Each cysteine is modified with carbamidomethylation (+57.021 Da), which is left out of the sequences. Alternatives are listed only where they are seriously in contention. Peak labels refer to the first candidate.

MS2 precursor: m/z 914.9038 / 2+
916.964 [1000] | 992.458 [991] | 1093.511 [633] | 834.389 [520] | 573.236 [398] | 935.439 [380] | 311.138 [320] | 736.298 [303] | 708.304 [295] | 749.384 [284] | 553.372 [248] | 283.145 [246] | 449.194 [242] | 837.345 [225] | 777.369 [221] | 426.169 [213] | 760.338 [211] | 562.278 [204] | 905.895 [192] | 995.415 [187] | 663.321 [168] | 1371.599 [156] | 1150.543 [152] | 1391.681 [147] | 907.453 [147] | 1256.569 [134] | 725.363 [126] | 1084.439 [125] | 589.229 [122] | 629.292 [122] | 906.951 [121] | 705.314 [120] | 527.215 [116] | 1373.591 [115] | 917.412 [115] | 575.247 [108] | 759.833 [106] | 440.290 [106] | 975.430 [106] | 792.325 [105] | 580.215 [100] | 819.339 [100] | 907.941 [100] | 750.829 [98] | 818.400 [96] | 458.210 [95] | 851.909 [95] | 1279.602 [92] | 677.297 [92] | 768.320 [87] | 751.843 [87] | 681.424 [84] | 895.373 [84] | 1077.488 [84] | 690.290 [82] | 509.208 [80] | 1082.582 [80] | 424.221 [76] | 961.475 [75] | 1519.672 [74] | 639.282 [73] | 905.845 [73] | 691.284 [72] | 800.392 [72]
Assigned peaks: 449.194 = y3+, 562.278 = y4+, 663.321 = y5+, 777.369 = y6+, 834.389 = y7+, 935.439 = y8+, 992.458 = y9+, 1093.511 = y10+, 1256.569 = y11+, 1371.599 = y12+, 759.833 = y13++, 311.138 = b2+, 458.210 = b3+, 573.236 = b4+, 736.298 = b5+, 837.345 = b6+, 995.415 = b8+, 760.338 = y6-NH3+, 975.430 = y9-NH3+, 677.297 = y12-H2O++, 750.829 = y13-H2O++, 819.339 = b6-H2O+, 283.145 = a2+, 708.304 = a5+, 905.895 = precursor-H2O++, 426.169 = int YFD, 527.215 = int FDYT, 589.229 = int YFDY
Shortlist: {"FYFDYTGTGNTLNCR": "confident"}
Formula: C81H113N21O26S; Bond coverage: 11 of 14; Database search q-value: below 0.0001; Precursor neutral mass: 1827.793 Da

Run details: The sample under study is from Adineta vaga. Conditions of this sample: material: whole animal soluble protein extract. Digestion protease: trypsin. Source instrument: timsTOF Pro.